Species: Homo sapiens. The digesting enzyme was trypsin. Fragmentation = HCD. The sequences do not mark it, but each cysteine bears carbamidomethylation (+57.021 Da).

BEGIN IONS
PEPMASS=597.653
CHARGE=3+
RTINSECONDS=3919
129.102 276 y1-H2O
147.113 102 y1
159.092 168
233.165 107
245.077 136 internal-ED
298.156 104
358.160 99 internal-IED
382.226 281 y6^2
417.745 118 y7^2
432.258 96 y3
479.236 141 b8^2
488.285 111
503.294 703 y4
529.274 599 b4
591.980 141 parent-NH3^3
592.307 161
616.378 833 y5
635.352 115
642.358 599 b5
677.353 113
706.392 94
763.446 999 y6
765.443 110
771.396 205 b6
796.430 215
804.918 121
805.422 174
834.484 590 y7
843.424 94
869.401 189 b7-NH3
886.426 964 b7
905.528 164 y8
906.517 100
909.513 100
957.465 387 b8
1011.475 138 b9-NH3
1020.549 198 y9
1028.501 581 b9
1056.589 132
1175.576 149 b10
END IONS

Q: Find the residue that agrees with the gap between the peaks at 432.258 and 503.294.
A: The step is 71.036; alanine (A) has residue mass 71.037 and matches it.

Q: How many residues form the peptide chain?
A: A total of 15 residues.

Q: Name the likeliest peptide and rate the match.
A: (carb)-RISEIEDAAFLAREK [very high]

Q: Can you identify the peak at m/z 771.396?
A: It is b6 at m/z 771.396: the first 6 residues (RISEIE), charge 1+.